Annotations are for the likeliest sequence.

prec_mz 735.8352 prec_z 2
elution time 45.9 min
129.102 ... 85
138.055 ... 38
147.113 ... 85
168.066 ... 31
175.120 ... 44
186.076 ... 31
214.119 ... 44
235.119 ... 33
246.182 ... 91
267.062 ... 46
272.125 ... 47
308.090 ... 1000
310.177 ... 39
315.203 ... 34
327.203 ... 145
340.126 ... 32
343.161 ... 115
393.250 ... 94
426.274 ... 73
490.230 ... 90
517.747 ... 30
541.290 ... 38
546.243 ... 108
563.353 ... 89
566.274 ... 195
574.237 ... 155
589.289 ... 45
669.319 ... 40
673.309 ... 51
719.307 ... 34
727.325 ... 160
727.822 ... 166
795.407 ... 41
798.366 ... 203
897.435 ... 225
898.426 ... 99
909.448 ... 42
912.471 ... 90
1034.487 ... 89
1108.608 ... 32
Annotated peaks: 175.120: y1 | 669.319: y5 | 798.366: y6 | 897.435: y7 | 1034.487: y8 | 517.747: y8²⁺ | 566.274: y9²⁺ | 340.126: b3 | 574.237: b5 | 673.309: b6 | 546.243: a5 | 727.325: prec-NH3²⁺ | 727.822: prec-NH3²⁺ M+1
Likeliest peptide: [-17.0265]-QNNPHVEEYTTR (0.99)
Modified residues: cyclisation to pyroglutamate on the N-terminus
Mass error: +1.6 ppm
Explained intensity: 36%
Backbone bonds with an ion: 6 of 11
Taxon: Ixodes scapularis
Residues the ladder does not order: Q1-N3, E8-T11

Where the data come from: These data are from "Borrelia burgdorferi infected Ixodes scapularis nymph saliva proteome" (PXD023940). Recorded for this sample: organism: Ixodes scapularis; material: saliva. Cleavage enzyme: trypsin. These spectra were measured on Q Exactive.